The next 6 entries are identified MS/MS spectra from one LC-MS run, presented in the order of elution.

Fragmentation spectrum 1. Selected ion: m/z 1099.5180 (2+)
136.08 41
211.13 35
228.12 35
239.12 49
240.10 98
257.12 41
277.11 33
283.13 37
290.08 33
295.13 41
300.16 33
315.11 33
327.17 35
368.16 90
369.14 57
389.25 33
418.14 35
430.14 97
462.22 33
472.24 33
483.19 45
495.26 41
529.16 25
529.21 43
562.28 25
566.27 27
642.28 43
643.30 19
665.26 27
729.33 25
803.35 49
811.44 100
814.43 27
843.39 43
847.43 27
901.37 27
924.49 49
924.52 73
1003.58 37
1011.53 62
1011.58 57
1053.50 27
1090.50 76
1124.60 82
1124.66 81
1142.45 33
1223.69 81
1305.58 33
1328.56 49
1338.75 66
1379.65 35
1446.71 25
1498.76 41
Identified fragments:
- 389.25: y3 +TIR
- 811.44: y7
- 924.52: y8 +L
- 1223.69: y11 +VLS
- 1338.75: y12 +D
- 1498.76: y13 +C[+57.0215]
- 257.12: b2 +QQ
- 239.12: b2-H2O
- 240.10: b2-NH3
- 368.16: b3-H2O
- 369.14: b3-NH3
- 529.16: b4-NH3
- 1090.50: p-H2O++
- 315.11: int(C[+57.0215]PG)
- 430.14: int(PGC[+57.0215]D)
- 529.21: int(PGC[+57.0215]DV)
- 136.08: imm Y
Assignment: QQEC[+57.0215]PGC[+57.0215]DVLSLGTYTTIR, probable
PTMs: carbamidomethylation on C4 and carbamidomethylation on C7 | Measured neutral mass: 2197.021 Da | Order taken from the database: E3-G6, V9-S11, G13-T16, T17-R19

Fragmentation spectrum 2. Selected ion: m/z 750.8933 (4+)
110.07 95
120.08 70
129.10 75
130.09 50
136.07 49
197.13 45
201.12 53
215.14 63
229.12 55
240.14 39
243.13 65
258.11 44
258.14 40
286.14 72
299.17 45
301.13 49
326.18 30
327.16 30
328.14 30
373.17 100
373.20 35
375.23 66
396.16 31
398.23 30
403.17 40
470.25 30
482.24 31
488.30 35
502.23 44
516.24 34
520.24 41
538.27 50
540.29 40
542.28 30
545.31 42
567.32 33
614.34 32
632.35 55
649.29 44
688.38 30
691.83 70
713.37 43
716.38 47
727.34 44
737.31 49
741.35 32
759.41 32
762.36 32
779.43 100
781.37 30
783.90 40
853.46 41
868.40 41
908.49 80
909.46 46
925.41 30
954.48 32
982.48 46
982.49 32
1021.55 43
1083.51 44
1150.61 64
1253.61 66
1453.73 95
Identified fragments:
- 375.23: y3 +DIK
- 488.30: y4 +L
- 632.35: y6 +SG
- 779.43: y7 +F
- 908.49: y8 +E
- 1021.55: y9 +L
- 1150.61: y10 +E
- 716.38: b6
- 982.48: b8 +HE
- 1083.51: b9 +T
- 1253.61: b11 +LG
- 691.83: b12++ +E
- 1453.73: b13 +A
- 783.90: b14++ +L
- 130.09: y1-NH3
- 688.38: a6
- 954.48: a8
- 258.11: int(GEA)
- 258.14: int(SGL)
- 286.14: int(GVE)
- 299.17: int(LQG)
- 373.17: int(SGLD)
- 110.07: imm H
- 120.08: imm F
- 136.07: imm Y
Assignment: KSISHYHETLGEALQGVELEFSGLDIK, confident
PTMs: none | Measured neutral mass: 2999.544 Da | Order taken from the database: K1-Y6, H7-E8, L10-G11, Q15-V17, S22-G23, D25-K27

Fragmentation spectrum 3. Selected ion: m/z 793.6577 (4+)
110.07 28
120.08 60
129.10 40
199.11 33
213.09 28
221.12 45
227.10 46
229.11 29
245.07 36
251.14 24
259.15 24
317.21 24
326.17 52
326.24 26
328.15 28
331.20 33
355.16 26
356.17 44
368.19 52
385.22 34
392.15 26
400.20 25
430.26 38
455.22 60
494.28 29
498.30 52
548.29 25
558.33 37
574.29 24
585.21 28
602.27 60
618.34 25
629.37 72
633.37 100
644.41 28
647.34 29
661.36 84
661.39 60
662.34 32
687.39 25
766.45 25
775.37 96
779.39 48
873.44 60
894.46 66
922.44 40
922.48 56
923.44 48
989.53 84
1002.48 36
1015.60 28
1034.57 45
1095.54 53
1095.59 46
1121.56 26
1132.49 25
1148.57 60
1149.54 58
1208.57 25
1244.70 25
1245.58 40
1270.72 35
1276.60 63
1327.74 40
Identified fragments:
- 331.20: y3 +GVR
- 558.33: y5 +QV
- 629.37: y6 +A
- 766.45: y7 +H
- 1095.54: y10 +TNN
- 548.29: y10++
- 385.22: b3 +LRD
- 498.30: b4 +L
- 661.36: b5 +Y
- 873.44: b7 +PD
- 1002.48: b8 +E
- 1245.58: b10 +QD
- 1208.57: y11-H2O
- 368.19: b3-NH3
- 633.37: a5
- 326.24: int(IVL)
- 110.07: imm H
- 120.08: imm F
Assignment: LRDLYPDEQDLFDIVLMTNNHAQVGVR, probable
PTMs: none | Measured neutral mass: 3170.602 Da | Order taken from the database: L1-D3, P6-D7, Q9-D10, L11-M17, T18-N20, Q23-V24, G25-R27

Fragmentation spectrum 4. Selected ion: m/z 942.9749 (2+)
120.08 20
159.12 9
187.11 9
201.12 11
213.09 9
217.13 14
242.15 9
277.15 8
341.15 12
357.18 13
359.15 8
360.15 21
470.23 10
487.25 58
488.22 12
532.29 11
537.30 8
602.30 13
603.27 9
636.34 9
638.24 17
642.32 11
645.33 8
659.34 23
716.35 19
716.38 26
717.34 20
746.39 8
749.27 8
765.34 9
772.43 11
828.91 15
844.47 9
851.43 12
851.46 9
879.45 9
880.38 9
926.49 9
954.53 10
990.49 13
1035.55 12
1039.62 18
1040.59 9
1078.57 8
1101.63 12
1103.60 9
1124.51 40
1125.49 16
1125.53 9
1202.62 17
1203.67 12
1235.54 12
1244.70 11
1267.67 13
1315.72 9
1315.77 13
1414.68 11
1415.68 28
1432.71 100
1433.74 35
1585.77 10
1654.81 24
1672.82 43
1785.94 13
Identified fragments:
- 659.34: y5
- 772.43: y6 +L
- 990.49: y8 +M[+15.9949]A
- 1103.60: y9 +L
- 187.11: b2 +SV
- 642.32: y5-NH3
- 487.25: y8-NH3++
- 1315.72: y11-CH4SO
- 357.18: b4-H2O
- 488.22: b5-H2O
Assignment: SVSTMLYLM[+15.9949]ALQELNR, probable
PTMs: oxidation on M9 | Measured neutral mass: 1883.935 Da | Order taken from the database: S1-V2, S3-Y7, M9-A10, Q12-R16

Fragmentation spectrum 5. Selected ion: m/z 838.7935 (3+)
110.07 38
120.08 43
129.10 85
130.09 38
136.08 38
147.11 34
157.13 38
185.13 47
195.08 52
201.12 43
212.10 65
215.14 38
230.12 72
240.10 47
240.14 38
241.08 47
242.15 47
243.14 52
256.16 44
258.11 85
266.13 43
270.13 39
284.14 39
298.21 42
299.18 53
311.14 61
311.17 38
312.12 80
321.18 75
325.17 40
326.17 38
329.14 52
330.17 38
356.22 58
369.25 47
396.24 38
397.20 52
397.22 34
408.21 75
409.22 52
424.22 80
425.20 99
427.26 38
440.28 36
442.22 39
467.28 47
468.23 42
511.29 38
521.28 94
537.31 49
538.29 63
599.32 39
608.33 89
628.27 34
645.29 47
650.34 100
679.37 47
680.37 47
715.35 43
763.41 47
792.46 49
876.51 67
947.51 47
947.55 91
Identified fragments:
- 147.11: y1 +K
- 321.18: y3 +SS
- 408.21: y4 +S
- 650.34: y6 +EL
- 763.41: y7 +L
- 876.51: y8 +L
- 947.55: y9 +A
- 258.11: b2 +QE
- 329.14: b3 +A
- 442.22: b4 +L
- 240.10: b2-H2O
- 241.08: b2-NH3
- 311.14: b3-H2O
- 312.12: b3-NH3
- 424.22: b4-H2O
- 425.20: b4-NH3
- 537.31: b5-H2O
- 538.29: b5-NH3
- 608.33: b6-H2O
- 679.37: b7-H2O
- 680.37: b7-NH3
- 792.46: b8-H2O
- 230.12: a2
- 201.12: int(IS)
- 215.14: int(LE-CO)
- 243.14: int(LE)
- 330.17: int(ISE)
- 356.22: int(LLE)
- 369.25: int(ALLA)
- 427.26: int(EALL)
Assignment: QEALLAAISEKDANIALLELSSSK, probable
PTMs: none | Measured neutral mass: 2513.359 Da | Order taken from the database: Q1-E2, L5-I15, E19-L20

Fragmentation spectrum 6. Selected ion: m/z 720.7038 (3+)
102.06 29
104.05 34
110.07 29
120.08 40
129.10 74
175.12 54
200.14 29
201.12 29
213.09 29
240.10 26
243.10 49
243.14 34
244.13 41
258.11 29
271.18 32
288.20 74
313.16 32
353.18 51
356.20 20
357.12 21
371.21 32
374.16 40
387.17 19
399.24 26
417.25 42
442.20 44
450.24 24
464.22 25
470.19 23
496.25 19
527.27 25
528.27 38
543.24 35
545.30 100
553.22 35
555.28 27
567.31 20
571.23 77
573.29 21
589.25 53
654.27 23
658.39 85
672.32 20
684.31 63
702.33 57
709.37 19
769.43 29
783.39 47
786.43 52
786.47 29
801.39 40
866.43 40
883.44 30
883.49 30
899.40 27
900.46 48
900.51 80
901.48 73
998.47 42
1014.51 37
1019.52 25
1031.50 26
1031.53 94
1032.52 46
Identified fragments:
- 175.12: y1 +R
- 288.20: y2 +L
- 417.25: y3 +E
- 545.30: y4 +Q
- 658.39: y5 +I
- 1031.53: y8 +MNQ
- 786.43: y13++
- 589.25: b5
- 702.33: b6 +L
- 801.39: b7 +V
- 271.18: y2-NH3
- 399.24: y3-H2O
- 528.27: y4-NH3
- 769.43: y6-NH3
- 1014.51: y8-NH3
- 442.20: b4-H2O
- 571.23: b5-H2O
- 684.31: b6-H2O
- 783.39: b7-H2O
- 998.47: b9-H2O
- 201.12: int(VT)
- 240.10: int(QE-H2O)
- 244.13: int(DK)
- 258.11: int(QE)
- 104.05: imm M
Assignment: ESDKELVTNLMNQIQELR, confident
PTMs: none | Measured neutral mass: 2159.090 Da | Order taken from the database: E1-E5, T8-L10, M11-Q13

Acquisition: The material is from Mus musculus. The study seeks interaction partners of the testis serine protease PRSS37. GFP immunoprecipitations from testis lysates of PRSS37-EGFP knock-in heterozygous mice (three) were compared with those from pAcr-EGFP transgenic mice (three), which served as negative controls for nonspecific binding to anti-GFP beads. Recorded for this sample: material: testis; genotype: PRSS37-EGFP knock-in heterozygous; extract: anti-GFP immunoprecipitation. Cleaved with trypsin. MS instrument: TripleTOF 5600.